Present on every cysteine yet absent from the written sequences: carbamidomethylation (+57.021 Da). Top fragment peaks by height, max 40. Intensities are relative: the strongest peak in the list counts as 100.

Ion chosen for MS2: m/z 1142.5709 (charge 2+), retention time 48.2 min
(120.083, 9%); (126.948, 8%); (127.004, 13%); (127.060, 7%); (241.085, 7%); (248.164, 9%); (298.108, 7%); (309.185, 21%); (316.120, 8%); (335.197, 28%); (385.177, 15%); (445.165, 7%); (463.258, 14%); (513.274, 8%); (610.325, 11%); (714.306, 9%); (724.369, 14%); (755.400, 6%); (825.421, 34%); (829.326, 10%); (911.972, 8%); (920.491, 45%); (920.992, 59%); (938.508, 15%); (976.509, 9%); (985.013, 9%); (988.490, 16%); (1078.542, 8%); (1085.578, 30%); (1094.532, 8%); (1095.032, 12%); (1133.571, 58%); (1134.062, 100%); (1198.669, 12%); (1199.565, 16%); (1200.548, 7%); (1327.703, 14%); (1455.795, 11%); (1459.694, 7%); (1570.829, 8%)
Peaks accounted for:
- 1134.062: parent-17(2+)
- 920.992: y_16(2+) isotope
- 1133.571: parent-18(2+)
- 920.491: y_16(2+)
- 825.421: y_7
- 1085.578: y_9
- 335.197: y_3
- 1199.565: b_11
- 385.177: internal-PTAD
- 938.508: y_8
- 1327.703: y_11
- 463.258: y_4
- 724.369: y_6
- 1198.669: y_10
- 610.325: y_5
- 1455.795: y_12
- 829.326: b_8
- 120.083: imm. F
- 976.509: y_17-17(2+)
- 714.306: b_7
- 985.013: y_17(2+)
- 248.164: y_2
- 316.120: b_3
- 1570.829: y_13
- 513.274: internal-PTADK
- 911.972: y_16-17(2+)
- 1459.694: b_13
- 298.108: b_3-18
- 445.165: b_4
Interpretation: EGEEPTADKEIFITNFQSTK - 99%
Mass error: +16.0 ppm
Intensity explained: 84%
Bond coverage: 14 of 19
Protein match: Cellulose synthase (CKN69_04575, A0A7Z8CZB3)
Position in protein: 25-44
Species: Carnobacterium divergens

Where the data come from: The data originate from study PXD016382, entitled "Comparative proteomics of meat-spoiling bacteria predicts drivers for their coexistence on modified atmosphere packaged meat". Sample details: material: bacterial cells; medium: meat simulation medium; time: exponential growth phase. Protease used: trypsin. Measured on Q Exactive HF-X (HCD).